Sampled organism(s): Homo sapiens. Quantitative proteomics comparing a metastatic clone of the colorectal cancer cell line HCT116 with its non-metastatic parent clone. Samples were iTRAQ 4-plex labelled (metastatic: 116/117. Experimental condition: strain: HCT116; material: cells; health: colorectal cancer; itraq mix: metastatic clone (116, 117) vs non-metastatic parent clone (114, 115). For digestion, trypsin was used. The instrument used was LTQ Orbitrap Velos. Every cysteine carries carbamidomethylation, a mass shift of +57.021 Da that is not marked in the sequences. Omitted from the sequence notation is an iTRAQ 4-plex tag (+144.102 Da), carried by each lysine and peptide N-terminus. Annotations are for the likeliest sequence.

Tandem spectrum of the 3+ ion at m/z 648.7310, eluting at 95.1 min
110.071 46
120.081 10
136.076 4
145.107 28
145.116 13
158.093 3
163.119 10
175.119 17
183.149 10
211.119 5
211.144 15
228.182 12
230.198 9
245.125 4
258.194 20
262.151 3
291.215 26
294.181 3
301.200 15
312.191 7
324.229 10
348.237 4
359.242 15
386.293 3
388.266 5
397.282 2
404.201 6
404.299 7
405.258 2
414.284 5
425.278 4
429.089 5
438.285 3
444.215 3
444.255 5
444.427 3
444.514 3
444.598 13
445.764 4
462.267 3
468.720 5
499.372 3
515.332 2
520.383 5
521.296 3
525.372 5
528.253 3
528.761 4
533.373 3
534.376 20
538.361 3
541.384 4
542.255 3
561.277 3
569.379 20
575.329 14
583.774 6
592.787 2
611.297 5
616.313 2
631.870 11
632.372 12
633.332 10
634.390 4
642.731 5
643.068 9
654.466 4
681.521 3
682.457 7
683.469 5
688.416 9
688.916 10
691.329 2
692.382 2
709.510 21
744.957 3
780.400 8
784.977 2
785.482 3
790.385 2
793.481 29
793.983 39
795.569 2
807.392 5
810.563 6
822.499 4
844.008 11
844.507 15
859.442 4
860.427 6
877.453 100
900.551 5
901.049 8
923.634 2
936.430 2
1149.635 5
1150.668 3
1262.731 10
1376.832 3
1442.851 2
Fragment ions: 175.119 y(1); 262.151 y(2); 462.267 y(4); 633.332 y(6); 780.400 y(7); 877.453 y(8); 575.329 y(9)^2; 1262.731 y(10); 631.870 y(10)^2; 688.416 y(11)^2; 744.957 y(12)^2; 793.481 y(13)^2; 844.008 y(14)^2; 258.194 b(1); 359.242 b(2); 569.379 b(4); 682.457 b(5); 534.376 b(7)^2; 785.482 b(12)^2; 158.093 y(1)-17; 245.125 y(2)-17; 444.255 y(4)-18; 859.442 y(8)-18; 860.427 y(8)-17; 438.285 b(3)-18; 525.372 b(7)-18^2; 230.198 a(1); 541.384 a(4); 654.466 a(5); 642.731 precursor-18^3; 183.149 internal PL-28; 211.144 internal PL; 294.181 internal TPL-18; 312.191 internal TPL; 324.229 internal PLI; 386.293 internal LK; 425.278 internal TPLI; 499.372 internal ILK; 616.313 internal PFGNSI; 709.510 internal PLILK; 120.081 imm. F; 145.107 whole tag; 632.372 y(10)^2+i; 643.068 precursor-18^3+i; 683.469 b(5)+i; 688.916 y(11)^2+i; 793.983 y(13)^2+i; 844.507 y(14)^2+i
Rank 1: LTPLILKPFGNSISR [secure]
Modifications: only the fixed ones
Error: -5.1 ppm
Intensity explained: 65%
Taxon: Homo sapiens
Precursor neutral mass: 1943.171 Da
Stretches of unproven order: G10-N11